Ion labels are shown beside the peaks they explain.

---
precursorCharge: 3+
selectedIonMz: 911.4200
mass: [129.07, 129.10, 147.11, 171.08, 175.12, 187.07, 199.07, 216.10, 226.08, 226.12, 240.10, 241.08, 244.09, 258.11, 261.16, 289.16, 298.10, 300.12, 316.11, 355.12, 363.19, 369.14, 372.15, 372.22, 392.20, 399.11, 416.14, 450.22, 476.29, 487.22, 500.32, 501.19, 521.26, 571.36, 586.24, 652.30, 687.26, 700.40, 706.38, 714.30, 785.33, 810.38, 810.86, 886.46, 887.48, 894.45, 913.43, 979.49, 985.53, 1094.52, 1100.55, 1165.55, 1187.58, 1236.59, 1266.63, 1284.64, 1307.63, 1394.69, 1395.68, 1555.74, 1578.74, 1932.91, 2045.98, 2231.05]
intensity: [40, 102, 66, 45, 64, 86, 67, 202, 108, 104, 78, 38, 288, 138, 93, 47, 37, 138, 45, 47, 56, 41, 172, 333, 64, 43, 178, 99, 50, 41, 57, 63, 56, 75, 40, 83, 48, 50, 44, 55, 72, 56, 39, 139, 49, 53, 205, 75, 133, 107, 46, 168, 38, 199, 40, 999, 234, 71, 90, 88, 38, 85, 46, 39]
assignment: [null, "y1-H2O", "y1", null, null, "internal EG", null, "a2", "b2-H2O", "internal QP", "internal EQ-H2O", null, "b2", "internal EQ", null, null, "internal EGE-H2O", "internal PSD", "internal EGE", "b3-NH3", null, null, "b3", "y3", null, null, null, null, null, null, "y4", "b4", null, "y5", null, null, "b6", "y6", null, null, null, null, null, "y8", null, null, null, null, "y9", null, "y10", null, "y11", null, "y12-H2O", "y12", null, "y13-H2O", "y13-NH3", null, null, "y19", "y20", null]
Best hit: NEQEGEISSTSSAQPSDVGEEAKPQK [high, 99%]
Molecular formula: C110H178N32O49; Precursor mass error: -1.4 ppm; Matched intensity: 60%; Cleavages seen: 15 of 25; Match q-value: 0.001; Protein match: SFRICE_009139 (SFRICE_009139, A0A2H1WLW9); Residues: 468-493; Organism: Spodoptera frugiperda; Observed mass: 2731.238 Da; Residues the ladder does not order: N1-E2, G5-E6, S8-Q14, G19-E20, P24-Q25

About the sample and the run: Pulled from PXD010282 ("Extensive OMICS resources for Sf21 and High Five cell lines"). Organisms in this study: Spodoptera frugiperda and Trichoplusia ni. Sample conditions: strain: Sf21; material: cells; extract: tryptic peptides, high pH reversed-phase prefractionated; method: MaxQuant Andromeda peak list, HCD FTMS. Enzyme: trypsin. Note that fragments of known charge are reported as if singly charged.